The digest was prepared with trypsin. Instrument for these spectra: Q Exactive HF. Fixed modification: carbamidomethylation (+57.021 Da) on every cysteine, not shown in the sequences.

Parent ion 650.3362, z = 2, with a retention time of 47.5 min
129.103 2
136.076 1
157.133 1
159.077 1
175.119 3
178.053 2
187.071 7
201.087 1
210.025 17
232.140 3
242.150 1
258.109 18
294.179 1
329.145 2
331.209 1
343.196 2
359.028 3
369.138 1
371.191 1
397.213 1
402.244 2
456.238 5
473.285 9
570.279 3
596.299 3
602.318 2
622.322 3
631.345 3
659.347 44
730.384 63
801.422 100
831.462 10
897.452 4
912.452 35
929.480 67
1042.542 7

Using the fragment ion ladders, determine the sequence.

In neutral form, the 2+ precursor at m/z 650.3362 has a mass of 1298.658 Da.

Starting from water plus a proton (19.018), the y series reads from the C-terminus:
y1 175.119: +156.101 = R
y2 232.140: +57.021 = G
y3 331.209: +99.069 = V
y4 402.244: +71.035 = A
y5 473.285: +71.041 = A
y6 602.318: +129.033 = E
y7 659.347: +57.029 = G
y8 730.384: +71.037 = A
y9 801.422: +71.038 = A
y10 929.480: +128.058 = Q
From the last y ion up to MH+: 370.19 = a gap of unknown composition

b series, N-terminal end first, starting from the mass of a proton (1.007):
b ion 187.071: +186.064 = maybe W, or A + D, or E + G; order not shown
b ion 258.109: +71.038 = A
b ion 371.191: +113.082 = L/I

Sequence with mass gaps: <186.064>ALQAAGEAAVGR. I and L are not distinguished.

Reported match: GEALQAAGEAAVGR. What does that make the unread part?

186.064: GE, 186.064 by calculation
Calculated mass 1298.658 Da; observed 1298.658 Da.

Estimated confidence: near certain
Marked peaks:
175.119: y1 +R
232.140: y2 +G
331.209: y3 +V
402.244: y4 +A
473.285: y5 +A
602.318: y6 +E
659.347: y7 +G
730.384: y8 +A
801.422: y9 +A
929.480: y10 +Q
187.071: b2 +GE
258.109: b3 +A
371.191: b4 +L
912.452: y10-17
456.238: y10-18^2
159.077: a2
343.196: a4
201.087: int(EA)
242.150: int(LQ)
329.145: int(AAGE)